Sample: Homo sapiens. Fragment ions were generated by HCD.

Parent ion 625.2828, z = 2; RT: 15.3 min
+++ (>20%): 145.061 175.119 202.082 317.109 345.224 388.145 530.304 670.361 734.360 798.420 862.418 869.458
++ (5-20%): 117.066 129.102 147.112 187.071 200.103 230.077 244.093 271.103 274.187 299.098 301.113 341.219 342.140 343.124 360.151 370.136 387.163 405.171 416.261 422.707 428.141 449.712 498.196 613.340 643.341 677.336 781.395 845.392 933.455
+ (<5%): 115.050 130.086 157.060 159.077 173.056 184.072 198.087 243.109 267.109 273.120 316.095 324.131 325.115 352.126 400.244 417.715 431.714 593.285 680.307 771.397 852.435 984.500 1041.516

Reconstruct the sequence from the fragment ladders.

At charge 2+, a precursor m/z of 625.2828 gives a neutral mass of 1248.551 Da.

Reading the y ions from the C-terminus, with water plus a proton (19.018) as the start:
y1 175.119: +156.101 = R
y2 274.187: +99.068 = V
y3 345.224: +71.037 = A
y4 416.261: +71.037 = A
y5 530.304: +114.043 = N
y6 677.336: +147.032 = M(+15.99)
y7 734.360: +57.024 = G
y8 862.418: +128.058 = Q
y9 933.455: +71.037 = A
From the final y ion to the full peptide (MH+): 316.10 = an open gap

b ions read from the N-terminal end; the starting point is a proton (1.007):
b2 145.061: +144.054 = perhaps G + S (order unknown)
b3 202.082: +57.021 = G
b4 317.109: +115.027 = D
b5 388.145: +71.036 = A

What the steps support is {144.054}GDAQGM(+15.99)NAAVR; they leave the rest open.

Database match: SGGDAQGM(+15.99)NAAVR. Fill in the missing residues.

- SG: calculated 144.053, observed 144.054
Whole peptide: calculated 1248.552 Da, measured 1248.551.

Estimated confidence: near certain
Fragment matches:
mz,ion
670.361,y7-CH4SO
734.360,y7
798.420,y8-CH4SO
317.109,b4
862.418,y8
175.119,y1
530.304,y5
202.082,b3
869.458,y9-CH4SO
345.224,y3
145.061,b2
388.145,b5
230.077,int. GGD
933.455,y9
274.187,y2
370.136,b5-H2O
299.098,b4-H2O
416.261,y4
360.151,a5
845.392,y8-NH3
613.340,y6-CH4SO
301.113,int. GGDA
200.103,int. AQ
244.093,int. GDA
677.336,y6
117.066,a2
187.071,int. DA
498.196,b6-H2O
184.072,b3-H2O
159.077,int. DA-CO
593.285,p-CH4SO++
431.714,y8++
115.050,int. GG
173.056,int. GD